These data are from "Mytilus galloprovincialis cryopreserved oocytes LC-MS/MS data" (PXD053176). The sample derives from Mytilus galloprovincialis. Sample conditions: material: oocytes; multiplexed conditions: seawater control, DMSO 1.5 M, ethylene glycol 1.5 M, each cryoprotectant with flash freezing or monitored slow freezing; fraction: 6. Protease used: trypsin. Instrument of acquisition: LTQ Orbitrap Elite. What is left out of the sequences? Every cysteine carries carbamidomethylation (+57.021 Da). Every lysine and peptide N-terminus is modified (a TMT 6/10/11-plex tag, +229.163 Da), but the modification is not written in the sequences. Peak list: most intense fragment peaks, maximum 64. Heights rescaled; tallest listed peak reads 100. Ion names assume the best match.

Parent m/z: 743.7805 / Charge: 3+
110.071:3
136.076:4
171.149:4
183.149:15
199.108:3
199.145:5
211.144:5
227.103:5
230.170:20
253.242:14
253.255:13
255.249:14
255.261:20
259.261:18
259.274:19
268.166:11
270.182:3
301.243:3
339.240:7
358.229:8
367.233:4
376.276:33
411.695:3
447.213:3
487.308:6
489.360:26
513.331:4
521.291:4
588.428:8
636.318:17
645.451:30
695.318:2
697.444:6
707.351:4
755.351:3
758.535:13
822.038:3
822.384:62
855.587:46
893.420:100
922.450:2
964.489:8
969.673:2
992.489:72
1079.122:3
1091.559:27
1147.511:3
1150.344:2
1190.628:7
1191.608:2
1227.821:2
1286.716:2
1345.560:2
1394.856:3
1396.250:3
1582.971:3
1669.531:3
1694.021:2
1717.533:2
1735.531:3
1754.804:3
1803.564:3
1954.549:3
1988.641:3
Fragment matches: 376.276 -> y1; 489.360 -> y2; 588.428 -> y3; 645.451 -> y4; 758.535 -> y5; 855.587 -> y6; 358.229 -> b1; 521.291 -> b2; 636.318 -> b3; 707.351 -> b4; 822.384 -> b5; 893.420 -> b6; 992.489 -> b7; 1091.559 -> b8; 1190.628 -> b9; 964.489 -> a7; 171.149 -> internal VV-CO; 183.149 -> internal LP-CO; 199.145 -> internal VV; 211.144 -> internal LP; 268.166 -> internal PLG; 270.182 -> internal AVV; 367.233 -> internal PLGV; 136.076 -> Imm-Y; 230.170 -> cleaved tag
Top hit: QYDADAVVVALPLGVLK
Estimated confidence: secure
Monoisotopic mass: 2228.3186 Da
Error: +0.5 ppm
Backbone bonds with an ion: 15 of 16